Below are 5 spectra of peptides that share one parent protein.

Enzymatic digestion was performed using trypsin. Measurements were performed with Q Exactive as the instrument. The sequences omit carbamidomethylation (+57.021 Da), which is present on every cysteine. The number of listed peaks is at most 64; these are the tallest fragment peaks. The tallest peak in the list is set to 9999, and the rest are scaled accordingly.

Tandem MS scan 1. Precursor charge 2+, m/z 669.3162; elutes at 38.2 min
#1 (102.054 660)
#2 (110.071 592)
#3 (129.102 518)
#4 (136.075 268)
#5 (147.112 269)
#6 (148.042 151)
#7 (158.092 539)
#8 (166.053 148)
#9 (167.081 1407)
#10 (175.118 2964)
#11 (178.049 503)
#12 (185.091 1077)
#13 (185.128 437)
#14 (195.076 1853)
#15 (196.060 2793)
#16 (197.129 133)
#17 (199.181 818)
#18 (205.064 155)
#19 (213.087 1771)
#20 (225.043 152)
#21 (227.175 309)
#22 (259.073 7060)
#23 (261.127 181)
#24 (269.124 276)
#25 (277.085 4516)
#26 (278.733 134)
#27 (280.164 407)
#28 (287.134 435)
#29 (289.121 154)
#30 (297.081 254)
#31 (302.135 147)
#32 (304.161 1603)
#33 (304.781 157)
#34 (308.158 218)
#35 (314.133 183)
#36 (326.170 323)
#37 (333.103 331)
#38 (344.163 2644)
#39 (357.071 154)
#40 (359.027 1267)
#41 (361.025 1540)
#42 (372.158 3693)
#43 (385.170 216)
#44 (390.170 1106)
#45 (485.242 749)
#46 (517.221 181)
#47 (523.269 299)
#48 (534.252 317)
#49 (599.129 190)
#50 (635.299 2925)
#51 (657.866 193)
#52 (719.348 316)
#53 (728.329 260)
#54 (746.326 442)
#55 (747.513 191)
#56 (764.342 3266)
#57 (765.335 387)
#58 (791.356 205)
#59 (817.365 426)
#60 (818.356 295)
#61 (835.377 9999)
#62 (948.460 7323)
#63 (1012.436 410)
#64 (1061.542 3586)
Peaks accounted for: y1 at 175.118 | y2 at 304.161 | y4 at 534.252 | y5 at 635.299 | y6 at 764.342 | y7 at 835.377 | y8 at 948.460 | y9 at 1061.542 | b2 at 277.085 | b3 at 390.170 | y1-NH3 at 158.092 | y2-NH3 at 287.134 | y4-NH3 at 517.221 | y6-H2O at 746.326 | y7-H2O at 817.365 | y7-NH3 at 818.356 | b2-CH4SO at 213.087 | b2-H2O at 259.073 | b3-CH4SO at 326.170 | b3-H2O at 372.158 | b4-H2O at 485.242 | a1 at 102.054 | LA internal at 185.128 | IL-CO internal at 199.181 | IL internal at 227.175 | M[Oxidation]I internal at 261.127 | AET internal at 302.135
ID: EM[Oxidation]ILAETTEER (prob. 99%)

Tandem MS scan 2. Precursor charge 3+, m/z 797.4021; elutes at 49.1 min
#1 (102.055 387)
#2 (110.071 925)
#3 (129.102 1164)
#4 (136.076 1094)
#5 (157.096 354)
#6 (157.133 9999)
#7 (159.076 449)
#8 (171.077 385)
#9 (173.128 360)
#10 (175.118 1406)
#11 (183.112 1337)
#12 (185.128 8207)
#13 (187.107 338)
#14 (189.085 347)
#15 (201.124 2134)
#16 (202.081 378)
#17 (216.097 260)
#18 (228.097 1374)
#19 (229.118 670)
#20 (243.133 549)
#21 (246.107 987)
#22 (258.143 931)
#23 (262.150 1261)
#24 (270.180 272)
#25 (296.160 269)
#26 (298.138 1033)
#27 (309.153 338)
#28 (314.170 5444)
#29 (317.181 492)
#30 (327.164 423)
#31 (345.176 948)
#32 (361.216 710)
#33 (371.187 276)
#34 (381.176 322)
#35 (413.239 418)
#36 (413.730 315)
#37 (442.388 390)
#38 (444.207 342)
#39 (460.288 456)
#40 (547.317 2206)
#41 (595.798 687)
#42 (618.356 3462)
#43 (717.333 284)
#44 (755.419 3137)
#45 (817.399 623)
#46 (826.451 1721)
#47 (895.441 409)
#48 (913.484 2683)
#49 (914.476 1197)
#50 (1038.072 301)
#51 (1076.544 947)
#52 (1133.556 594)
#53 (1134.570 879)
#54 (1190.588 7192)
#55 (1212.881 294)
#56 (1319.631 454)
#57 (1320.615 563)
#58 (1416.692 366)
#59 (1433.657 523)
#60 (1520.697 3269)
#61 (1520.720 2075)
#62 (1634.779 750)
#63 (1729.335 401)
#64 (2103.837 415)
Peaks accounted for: y1 at 175.118 | y2 at 262.150 | y3 at 361.216 | y4 at 460.288 | y5 at 547.317 | y6 at 618.356 | y7 at 755.419 | y8 at 826.451 | y8(2+) at 413.730 | y9 at 913.484 | y10 at 1076.544 | y11 at 1133.556 | y12 at 1190.588 | y12(2+) at 595.798 | y13 at 1319.631 | y15 at 1520.720 | y16(2+) at 817.399 | y18(2+) at 895.441 | b2 at 185.128 | b3 at 314.170 | b4 at 413.239 | b3-H2O at 296.160 | a2 at 157.133 | GV-CO internal at 129.102 | GV internal at 157.096 | TG internal at 159.076 | ST-H2O internal at 171.077 | LS-CO internal at 173.128 | LS-H2O internal at 183.112 | VS internal at 187.107 | ST internal at 189.085 | LS internal at 201.124 | SN internal at 202.081 | STG-H2O internal at 228.097 | EV internal at 229.118 | IE internal at 243.133 | STG internal at 246.107 | TGV internal at 258.143 | GVL internal at 270.180 | VSTG internal at 345.176 | LSNE internal at 444.207 | imm. E at 102.055 | imm. H at 110.071 | imm. Y at 136.076
ID: AIEVSTGVLSNEGGYSAHASVVSR (prob. 99%)

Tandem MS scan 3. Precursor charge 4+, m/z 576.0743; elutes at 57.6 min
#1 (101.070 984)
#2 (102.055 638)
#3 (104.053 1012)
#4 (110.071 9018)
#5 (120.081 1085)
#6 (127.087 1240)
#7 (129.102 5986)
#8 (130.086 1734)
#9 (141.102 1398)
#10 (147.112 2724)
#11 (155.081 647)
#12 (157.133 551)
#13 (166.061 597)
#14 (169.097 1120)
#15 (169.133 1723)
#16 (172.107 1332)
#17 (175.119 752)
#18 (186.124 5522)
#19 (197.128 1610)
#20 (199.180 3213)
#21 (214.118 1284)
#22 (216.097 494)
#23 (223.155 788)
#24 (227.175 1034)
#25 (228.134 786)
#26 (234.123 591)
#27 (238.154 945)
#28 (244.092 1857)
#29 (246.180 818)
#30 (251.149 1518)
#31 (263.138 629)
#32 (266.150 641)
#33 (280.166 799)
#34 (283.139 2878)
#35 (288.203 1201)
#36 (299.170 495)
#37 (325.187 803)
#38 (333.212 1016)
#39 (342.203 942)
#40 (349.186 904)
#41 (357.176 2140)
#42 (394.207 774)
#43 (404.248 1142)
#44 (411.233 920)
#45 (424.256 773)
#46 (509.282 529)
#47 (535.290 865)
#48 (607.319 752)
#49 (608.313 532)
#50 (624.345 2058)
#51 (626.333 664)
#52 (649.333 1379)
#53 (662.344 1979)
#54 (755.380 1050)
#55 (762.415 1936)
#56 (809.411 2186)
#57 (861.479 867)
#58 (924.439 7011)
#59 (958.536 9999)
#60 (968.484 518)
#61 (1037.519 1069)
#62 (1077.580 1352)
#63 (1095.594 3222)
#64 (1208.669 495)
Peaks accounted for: y1 at 147.112 | y2 at 246.180 | y3 at 333.212 | y4 at 404.248 | y5 at 535.290 | y6 at 649.333 | y7 at 762.415 | y8 at 861.479 | y9 at 958.536 | y10 at 1095.594 | y11 at 1208.669 | b2 at 214.118 | b6 at 624.345 | y1-H2O at 129.102 | y1-NH3 at 130.086 | y10-H2O at 1077.580 | b3-NH3 at 325.187 | b6-NH3 at 607.319 | a2 at 186.124 | PG-CO internal at 127.087 | PG internal at 155.081 | PV-CO internal at 169.133 | PV internal at 197.128 | NE-CO internal at 216.097 | LH-CO internal at 223.155 | LN internal at 228.134 | NE internal at 244.092 | LH internal at 251.149 | PGQ internal at 283.139 | GQL internal at 299.170 | LNE internal at 357.176 | KPGQ internal at 411.233 | PVIN internal at 424.256 | PVINMA internal at 626.333 | imm. Q at 101.070 | imm. E at 102.055 | imm. M at 104.053 | imm. H at 110.071
ID: NVKPGQLNEILHPVINMASVK (prob. 99%)
Probably mixed in: LLDFSSAEIR (2+), giving y1 at 175.119 | b2 at 227.175 | y2 at 288.203 | b3 at 342.203 | y6 at 662.344 | y7 at 809.411 | y8 at 924.439 | y9 at 1037.519

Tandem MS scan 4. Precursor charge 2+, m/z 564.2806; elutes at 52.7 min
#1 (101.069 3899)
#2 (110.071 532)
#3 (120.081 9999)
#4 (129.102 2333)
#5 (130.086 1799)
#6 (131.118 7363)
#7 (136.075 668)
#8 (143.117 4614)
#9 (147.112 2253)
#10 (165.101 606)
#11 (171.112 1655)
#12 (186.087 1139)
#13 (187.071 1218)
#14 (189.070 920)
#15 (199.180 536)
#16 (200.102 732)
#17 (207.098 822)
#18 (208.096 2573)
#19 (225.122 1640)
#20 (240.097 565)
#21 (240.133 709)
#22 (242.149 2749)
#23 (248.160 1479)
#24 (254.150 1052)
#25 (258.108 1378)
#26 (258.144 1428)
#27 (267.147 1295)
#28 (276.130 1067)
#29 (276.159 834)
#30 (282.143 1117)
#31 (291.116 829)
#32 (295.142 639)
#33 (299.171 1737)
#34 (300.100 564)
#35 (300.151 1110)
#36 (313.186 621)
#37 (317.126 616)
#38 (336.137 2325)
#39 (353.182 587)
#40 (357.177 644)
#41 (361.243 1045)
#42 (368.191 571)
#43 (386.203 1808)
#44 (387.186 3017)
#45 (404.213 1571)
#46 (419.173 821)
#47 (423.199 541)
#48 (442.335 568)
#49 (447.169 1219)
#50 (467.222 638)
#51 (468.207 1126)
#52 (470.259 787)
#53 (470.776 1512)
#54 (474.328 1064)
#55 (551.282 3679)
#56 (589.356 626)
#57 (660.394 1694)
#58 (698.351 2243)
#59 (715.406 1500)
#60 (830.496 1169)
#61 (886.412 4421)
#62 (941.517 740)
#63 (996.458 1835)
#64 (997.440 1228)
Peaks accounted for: y1 at 147.112 | y3 at 404.213 | y4 at 551.282 | y5 at 698.351 | y7 at 886.412 | b2 at 242.149 | b3 at 299.171 | y1-H2O at 129.102 | y1-NH3 at 130.086 | y2-H2O at 258.144 | y3-H2O at 386.203 | y3-NH3 at 387.186 | y8-H2O at 996.458 | y8-NH3 at 997.440 | b2-NH3 at 225.122 | b3-NH3 at 282.143 | QG internal at 186.087 | GM internal at 189.070 | QE-H2O internal at 240.097 | QE internal at 258.108 | FF-CO internal at 267.147 | FF internal at 295.142 | QGM internal at 317.126 | GMF internal at 336.137 | FFQ internal at 423.199 | imm. F at 120.081
ID: LQGMFFQEK (prob. 99%)
Probably mixed in: AVQGIADIITK (2+), giving b2 at 171.112 | y2 at 248.160 | y3 at 361.243 | y4 at 474.328 | y5 at 589.356 | y6 at 660.394 | y8 at 830.496

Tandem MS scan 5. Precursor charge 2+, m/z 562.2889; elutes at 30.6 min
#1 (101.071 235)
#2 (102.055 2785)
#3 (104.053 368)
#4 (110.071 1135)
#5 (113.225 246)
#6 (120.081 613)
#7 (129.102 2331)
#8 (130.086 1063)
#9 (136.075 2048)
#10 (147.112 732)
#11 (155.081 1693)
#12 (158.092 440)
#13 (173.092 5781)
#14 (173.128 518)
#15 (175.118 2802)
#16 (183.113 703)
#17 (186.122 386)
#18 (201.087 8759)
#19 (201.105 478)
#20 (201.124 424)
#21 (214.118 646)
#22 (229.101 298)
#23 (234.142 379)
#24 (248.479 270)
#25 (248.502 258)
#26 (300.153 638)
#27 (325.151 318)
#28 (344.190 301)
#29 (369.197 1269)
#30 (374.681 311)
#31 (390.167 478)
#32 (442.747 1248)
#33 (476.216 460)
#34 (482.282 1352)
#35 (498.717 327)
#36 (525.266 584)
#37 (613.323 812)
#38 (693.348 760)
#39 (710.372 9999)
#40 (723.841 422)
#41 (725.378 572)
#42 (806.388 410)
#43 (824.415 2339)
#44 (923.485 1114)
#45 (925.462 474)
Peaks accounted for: y1 at 175.118 | y3 at 369.197 | y4 at 482.282 | y5 at 613.323 | y6 at 710.372 | y7 at 824.415 | y8 at 923.485 | b2 at 201.087 | b3 at 300.153 | y1-NH3 at 158.092 | y6-NH3 at 693.348 | a2 at 173.092 | VN-CO internal at 186.122 | PM-CO internal at 201.105 | VN internal at 214.118 | PM internal at 229.101 | imm. E at 102.055 | imm. M at 104.053 | imm. H at 110.071
ID: AEVNPMLGHR (prob. 99%)

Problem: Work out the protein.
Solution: Pyruvate, phosphate dikinase (HMPREF9195_01616, A0AA87NSD1, Treponema medium).

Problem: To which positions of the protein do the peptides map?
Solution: LQGMFFQEK (255-263), NVKPGQLNEILHPVINMASVK (348-368), AIEVSTGVLSNEGGYSAHASVVSR (425-448), EMILAETTEER (566-576), AEVNPMLGHR (651-660).

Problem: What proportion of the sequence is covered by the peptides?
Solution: 75 of 892 residues (8%).